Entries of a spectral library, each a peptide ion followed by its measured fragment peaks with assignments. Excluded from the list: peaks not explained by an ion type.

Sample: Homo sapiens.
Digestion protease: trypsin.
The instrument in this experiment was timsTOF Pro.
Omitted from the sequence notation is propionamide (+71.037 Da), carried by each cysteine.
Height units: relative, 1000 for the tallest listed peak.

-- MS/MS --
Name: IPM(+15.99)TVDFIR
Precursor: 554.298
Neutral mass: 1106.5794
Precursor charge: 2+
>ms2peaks
[497.7559, 1000] y8++
[750.4150, 846] y6
[833.4534, 437] y7-CH4SO
[435.2772, 302] y3
[649.3684, 273] y5
[550.3027, 248] y4
[897.4533, 212] y7
[488.7482, 150] y8-H2O++
[465.7586, 141] y8-CH4SO++
[994.5005, 120] y8
[930.5065, 119] y8-CH4SO
[522.3008, 71] precursor-CH4SO++
[533.2766, 58] y4-NH3
[445.2130, 54] PM(+15.99)TV internal
[288.2056, 45] y2
Assignment confidence: confident, 99%

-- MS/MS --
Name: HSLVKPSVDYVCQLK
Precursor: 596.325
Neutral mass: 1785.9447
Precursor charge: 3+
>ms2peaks
[939.4582, 1000] y7
[562.3050, 986] y4
[825.4420, 625] y14++
[437.2561, 559] b4
[824.4308, 387] y6
[565.3465, 378] b5
[1222.6100, 304] y10
[590.6581, 282] precursor-NH3+++
[764.3981, 255] b13++
[1125.5583, 247] y9
[482.2690, 236] b9++
[661.3769, 229] y5
[675.8607, 228] y11++
[613.3332, 220] b11++
[1038.5286, 214] y8
[473.2648, 204] b9-H2O++
[590.3239, 197] precursor-H2O+++
[554.7983, 171] b10-H2O++
[338.1860, 167] b3
[611.8149, 150] y10++
[225.1011, 126] b2
[303.1140, 124] CQ internal
[279.0963, 97] DY internal
[366.2141, 96] b7-H2O++
Assignment confidence: confident, 99%

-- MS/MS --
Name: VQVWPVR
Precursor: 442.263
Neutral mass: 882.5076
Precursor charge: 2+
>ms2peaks
[656.3889, 1000] y5
[557.3215, 653] y4
[371.2422, 295] y3
[767.4207, 216] y6-NH3
[784.4487, 169] y6
[354.2163, 167] y3-NH3
[540.2983, 85] y4-NH3
[327.2033, 76] b3
[414.2125, 26] QVW internal
[353.2313, 22] y3-H2O
[384.2137, 18] y6-NH3++
[228.1339, 18] b2
Assignment confidence: probable, 95%

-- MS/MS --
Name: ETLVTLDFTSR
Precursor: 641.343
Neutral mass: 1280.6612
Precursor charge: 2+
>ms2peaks
[839.4247, 1000] y7
[625.2932, 307] y5
[738.3799, 244] y6
[326.1736, 217] b3-H2O
[821.4151, 97] y7-H2O
[938.4855, 85] y8
[1051.5831, 77] y9
[344.1873, 62] b3
[492.2622, 50] y4-H2O
[1020.5403, 46] b9
Assignment confidence: confident, 99%